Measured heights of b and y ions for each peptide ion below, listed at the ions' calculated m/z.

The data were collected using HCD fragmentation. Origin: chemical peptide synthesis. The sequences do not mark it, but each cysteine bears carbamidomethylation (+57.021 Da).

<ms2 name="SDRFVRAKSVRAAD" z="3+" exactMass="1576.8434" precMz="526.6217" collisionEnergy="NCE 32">
<productMz>134.04 203.07 381.21 536.81 610.35 618.32 817.45</productMz>
<intensity>38 15 71 19 100 56 40</intensity>
<label>"y1" "b2" "b6^2" "y10^2" "y11^2" "y6" "y8"</label>
</ms2>

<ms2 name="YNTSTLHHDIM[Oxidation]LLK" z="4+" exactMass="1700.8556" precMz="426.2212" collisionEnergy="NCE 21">
<productMz>147.11 260.20 278.11 317.20 373.28 379.16 394.86 412.90 441.91 443.25 443.87 475.59 511.78 513.60 520.32 535.24 568.32 591.78 618.84 633.40 662.36 665.30 712.88 721.84 885.49</productMz>
<intensity>25 18 40 8 25 11 13 8 15 29 11 100 46 66 43 42 19 11 47 8 100 17 23 7 10</intensity>
<label>"y1" "y2" "b2" "y5^2" "y3" "b3" "b10^3" "y10^3" "y11^3" "y7^2" "b11^3" "y12^3" "y8^2" "y13^3" "y4" "b9^2" "y9^2" "b10^2" "y10^2" "y5" "y11^2" "b11^2" "y12^2" "b12^2" "y7"</label>
</ms2>

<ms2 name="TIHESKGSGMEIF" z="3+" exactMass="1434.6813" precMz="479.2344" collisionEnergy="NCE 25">
<productMz>166.09 215.14 279.17 352.20 449.22 481.24 514.75 542.75 568.27 579.27 635.81 696.37 753.39 840.42 1028.48 1157.53</productMz>
<intensity>98 7 6 9 2 6 21 2 4 100 32 5 3 4 3 19</intensity>
<label>"y1" "b2" "y2" "b3" "b9^2" "b4" "b10^2" "y10^2" "b5" "b11^2" "b12^2" "b6" "b7" "b8" "b10" "b11"</label>
</ms2>

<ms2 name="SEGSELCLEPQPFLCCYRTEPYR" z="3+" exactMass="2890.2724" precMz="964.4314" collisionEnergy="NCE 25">
<productMz>175.12 217.08 274.10 361.14 435.24 490.18 603.26 652.78 665.33 709.32 763.29 831.38 876.38 895.41 943.94 1005.42 1008.46 1065.00 1145.02 1201.56 1230.53 1266.08 1338.11</productMz>
<intensity>2 9 7 3 6 11 10 3 1 4 6 14 6 3 100 10 35 25 30 15 2 4 3</intensity>
<label>"y1" "b2" "b3" "b4" "y3" "b5" "b6" "y9^2" "y5" "y10^2" "b7" "y12^2" "b8" "y13^2" "y14^2" "b9" "y15^2" "y16^2" "y17^2" "y18^2" "b11" "y19^2" "y21^2"</label>
</ms2>

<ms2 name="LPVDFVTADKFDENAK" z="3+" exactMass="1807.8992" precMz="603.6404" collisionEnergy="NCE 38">
<productMz>147.11 211.14 218.15 310.21 332.19 362.17 425.24 426.22 461.24 483.73 519.25 569.77 572.31 576.26 619.31 671.38 692.84 723.33 750.35 799.89 848.41 851.43 966.45 1037.49 1138.54 1237.61 1384.67 1499.70</productMz>
<intensity>61 48 45 5 39 100 13 19 58 12 14 47 8 54 24 3 21 77 44 20 4 36 34 38 72 16 6 6</intensity>
<label>"y1" "b2" "y2" "b3" "y3" "y6^2" "b4" "y7^2" "y4" "y8^2" "y9^2" "y10^2" "b5" "y5" "y11^2" "b6" "y12^2" "y6" "y13^2" "y14^2" "y15^2" "y7" "y8" "y9" "y10" "y11" "y12" "y13"</label>
</ms2>

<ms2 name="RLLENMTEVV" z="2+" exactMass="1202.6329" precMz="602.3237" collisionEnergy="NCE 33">
<productMz>118.09 217.15 270.19 383.28 429.73 512.32 626.36 757.40 858.45 987.49 1086.56</productMz>
<intensity>10 16 2 5 4 10 25 20 14 100 8</intensity>
<label>"y1" "y2" "b2" "b3" "b7^2" "b4" "b5" "b6" "b7" "b8" "b9"</label>
</ms2>

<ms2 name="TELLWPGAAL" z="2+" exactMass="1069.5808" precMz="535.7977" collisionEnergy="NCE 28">
<productMz>132.10 203.14 231.10 344.18 428.25 614.33 643.34 868.46 939.49</productMz>
<intensity>87 100 11 26 38 16 12 26 19</intensity>
<label>"y1" "y2" "b2" "b3" "y5" "y6" "b5" "b8" "b9"</label>
</ms2>

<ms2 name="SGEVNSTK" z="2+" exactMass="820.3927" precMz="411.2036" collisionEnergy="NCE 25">
<productMz>145.06 147.11 248.16 274.10 335.19 339.18 367.69 373.17 449.24 548.30 677.35 734.37</productMz>
<intensity>61 33 10 40 16 5 6 6 50 100 75 61</intensity>
<label>"b2" "y1" "y2" "b3" "y3" "y6^2" "y7^2" "b4" "y4" "y5" "y6" "y7"</label>
</ms2>

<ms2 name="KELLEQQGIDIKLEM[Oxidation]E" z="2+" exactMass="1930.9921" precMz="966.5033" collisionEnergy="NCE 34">
<productMz>148.06 258.14 295.10 371.23 424.14 484.31 613.36 665.32 741.41 754.94 778.40 869.47 893.43 926.49</productMz>
<intensity>33 57 83 100 14 50 30 53 18 8 20 19 10 8</intensity>
<label>"y1" "b2" "y2" "b3" "y3" "b4" "b5" "y5" "b6" "b13^2" "y6" "b7" "y7" "b8"</label>
</ms2>

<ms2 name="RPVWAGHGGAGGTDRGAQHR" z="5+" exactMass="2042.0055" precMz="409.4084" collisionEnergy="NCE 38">
<productMz>156.59 175.12 254.16 312.18 353.23 362.70 431.23 459.56 459.74 499.25 527.76 539.31 564.27 568.30 591.79 620.30 667.37</productMz>
<intensity>11 100 64 31 58 24 13 17 23 18 49 22 10 22 17 66 47</intensity>
<label>"y2^2" "y1" "b2" "y2" "b3" "y6^2" "b8^2" "y14^3" "b9^2" "y9^2" "y10^2" "b4" "y17^3" "y5" "y12^2" "y13^2" "b6"</label>
</ms2>

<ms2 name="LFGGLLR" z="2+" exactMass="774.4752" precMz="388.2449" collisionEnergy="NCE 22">
<productMz>175.12 258.17 261.16 288.20 318.18 331.70 375.20 401.29 458.31 488.29 515.33 662.40</productMz>
<intensity>1 1 15 1 1 5 1 1 4 1 100 28</intensity>
<label>"y1" "y5^2" "b2" "y2" "b3" "y6^2" "b4" "y3" "y4" "b5" "y5" "y6"</label>
</ms2>

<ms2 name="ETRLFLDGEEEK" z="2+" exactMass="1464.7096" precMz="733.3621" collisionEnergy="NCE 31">
<productMz>147.11 231.10 276.16 405.20 500.28 531.27 534.24 591.26 595.79 618.32 647.35 668.84 706.29 760.44 819.37 875.46 932.48 966.44 1061.53 1079.53 1190.57 1319.61 1336.67</productMz>
<intensity>45 1 46 19 5 3 5 68 3 1 15 83 17 23 12 100 21 11 54 9 64 36 2</intensity>
<label>"y1" "b2" "y2" "y3" "b4" "b9^2" "y4" "y5" "b10^2" "y10^2" "b5" "y11^2" "y6" "b6" "y7" "b7" "b8" "y8" "b9" "y9" "b10" "b11" "y11"</label>
</ms2>

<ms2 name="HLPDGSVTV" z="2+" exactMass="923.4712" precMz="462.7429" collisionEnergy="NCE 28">
<productMz>110.07 118.09 219.13 251.15 304.15 353.68 404.20 520.25 607.28 706.35 807.40</productMz>
<intensity>6 33 100 50 3 1 18 6 46 69 21</intensity>
<label>"Imm-H" "y1" "y2" "b2" "b6^2" "b7^2" "b8^2" "b5" "b6" "b7" "b8"</label>
</ms2>